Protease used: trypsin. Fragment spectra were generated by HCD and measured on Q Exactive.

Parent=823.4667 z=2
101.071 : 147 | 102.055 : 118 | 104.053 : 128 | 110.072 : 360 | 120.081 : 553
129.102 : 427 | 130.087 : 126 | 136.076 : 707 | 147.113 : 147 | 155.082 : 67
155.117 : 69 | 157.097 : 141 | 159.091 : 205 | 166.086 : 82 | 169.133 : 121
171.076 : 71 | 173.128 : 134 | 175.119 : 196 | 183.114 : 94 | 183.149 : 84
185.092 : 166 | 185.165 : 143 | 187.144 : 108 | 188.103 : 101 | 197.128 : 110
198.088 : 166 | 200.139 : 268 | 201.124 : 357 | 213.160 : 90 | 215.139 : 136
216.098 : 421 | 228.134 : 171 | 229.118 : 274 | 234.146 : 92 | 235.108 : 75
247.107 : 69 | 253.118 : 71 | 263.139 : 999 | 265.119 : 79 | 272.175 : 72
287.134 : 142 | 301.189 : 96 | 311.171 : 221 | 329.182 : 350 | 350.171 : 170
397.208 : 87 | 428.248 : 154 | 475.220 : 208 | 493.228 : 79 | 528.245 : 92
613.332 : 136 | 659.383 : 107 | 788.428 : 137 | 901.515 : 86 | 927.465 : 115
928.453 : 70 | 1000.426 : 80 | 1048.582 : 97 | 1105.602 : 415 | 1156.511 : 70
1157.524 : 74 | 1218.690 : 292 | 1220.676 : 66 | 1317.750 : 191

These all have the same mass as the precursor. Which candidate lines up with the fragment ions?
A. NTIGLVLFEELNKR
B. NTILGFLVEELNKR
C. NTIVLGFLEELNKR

C, that is, NTIVLGFLEELNKR. Matches among the b and y ions: 7 for A, 6 for B and 11 for C.

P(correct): 0.99
Labelled peaks:
120.081 imm F
216.098 b2
1105.602 y9
329.182 b3
1218.690 y10
311.171 b3-H2O
175.119 y1
1317.750 y11
198.088 b2-H2O
428.248 b4
788.428 y6
102.055 imm E
659.383 y5
188.103 a2
1048.582 y8
301.189 a3
901.515 y7